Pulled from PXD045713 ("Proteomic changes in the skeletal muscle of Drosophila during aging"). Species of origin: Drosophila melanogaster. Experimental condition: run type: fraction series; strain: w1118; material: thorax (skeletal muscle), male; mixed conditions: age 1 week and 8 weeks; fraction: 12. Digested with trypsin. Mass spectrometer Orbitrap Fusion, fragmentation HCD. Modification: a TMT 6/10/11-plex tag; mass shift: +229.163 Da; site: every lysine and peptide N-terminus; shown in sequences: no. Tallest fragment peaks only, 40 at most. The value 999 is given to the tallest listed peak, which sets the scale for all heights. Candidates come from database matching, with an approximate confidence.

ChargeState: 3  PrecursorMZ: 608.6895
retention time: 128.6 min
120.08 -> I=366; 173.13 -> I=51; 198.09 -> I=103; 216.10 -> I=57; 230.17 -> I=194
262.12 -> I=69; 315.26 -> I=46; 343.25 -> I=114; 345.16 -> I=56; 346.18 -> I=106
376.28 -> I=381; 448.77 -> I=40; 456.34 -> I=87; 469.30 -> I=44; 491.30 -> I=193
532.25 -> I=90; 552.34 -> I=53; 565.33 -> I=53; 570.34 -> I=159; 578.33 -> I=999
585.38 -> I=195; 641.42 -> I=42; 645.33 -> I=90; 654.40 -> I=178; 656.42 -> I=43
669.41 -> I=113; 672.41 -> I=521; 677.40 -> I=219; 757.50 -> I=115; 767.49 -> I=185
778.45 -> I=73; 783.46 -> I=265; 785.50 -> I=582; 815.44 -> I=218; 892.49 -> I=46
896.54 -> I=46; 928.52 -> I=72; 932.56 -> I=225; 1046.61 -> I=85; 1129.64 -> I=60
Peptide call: IIESLFNTVSDK, confident
PTMs: only the fixed ones
Theoretical neutral mass: 1823.0446 Da
Precursor error: +1.1 ppm
Backbone bonds with an ion: 11 of 11
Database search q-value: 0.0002
From protein: UDP-glucose 6-dehydrogenase (sgl, O02373)
Position in protein: 314-325
Organism: Drosophila melanogaster
Assignments: y1 376.28; y2 491.30; y3 578.33; y4 677.40; y5 778.45; y6 892.49; b1 343.25; b2 456.34; b3 585.38; b4 672.41; b5 785.50; b6 932.56; b7 1046.61; b4-H2O 654.40; b5-H2O 767.49; b8-H2O 1129.64; a1 315.26; a5 757.50; internal NT-H2O 198.09; internal NT 216.10; internal FN 262.12; Imm-F 120.08; whole tag 230.17